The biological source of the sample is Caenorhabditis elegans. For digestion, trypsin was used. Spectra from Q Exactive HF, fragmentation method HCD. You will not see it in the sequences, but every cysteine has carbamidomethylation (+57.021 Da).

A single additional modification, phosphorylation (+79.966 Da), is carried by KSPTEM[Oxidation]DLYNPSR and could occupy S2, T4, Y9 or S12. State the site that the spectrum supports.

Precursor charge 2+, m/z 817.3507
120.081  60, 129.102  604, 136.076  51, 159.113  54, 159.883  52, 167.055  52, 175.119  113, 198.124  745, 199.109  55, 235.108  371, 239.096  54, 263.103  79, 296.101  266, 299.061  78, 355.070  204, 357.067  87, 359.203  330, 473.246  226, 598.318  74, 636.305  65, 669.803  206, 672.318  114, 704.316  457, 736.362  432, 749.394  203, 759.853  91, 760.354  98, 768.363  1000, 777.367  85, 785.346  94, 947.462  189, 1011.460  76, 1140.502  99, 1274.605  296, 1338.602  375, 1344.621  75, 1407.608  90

Evidence: b2 at 296.101, y11^2 at 669.803 and y11 at 1338.602. Fits S2. Does not fit T4. b2 at 296.101, y11^2 at 669.803 and y11 at 1338.602: consistent with S2, not with Y9. When tested against b2 at 296.101, y3 at 359.203 and y11 at 1338.602, the placement at S2 holds and the placement at S12 does not. Answer: S2 (KS[Phospho]PTEM[Oxidation]DLYNPSR).

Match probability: 0.99
Peak assignments:
y1: 175.12
y3: 359.20
y4: 473.25
y5: 636.31
y6: 749.39
y8: 1011.46
y9: 1140.50
y11: 1338.60
y11^2: 669.80
b2: 296.10
y8-CH4SO: 947.46
y11-CH4SO: 1274.61
y12-H3PO4: 1407.61
y12-H3PO4^2: 704.32
b2-H3PO4: 198.12
precursor-H3PO4^2: 768.36
int PT: 199.11
immonium Y: 136.08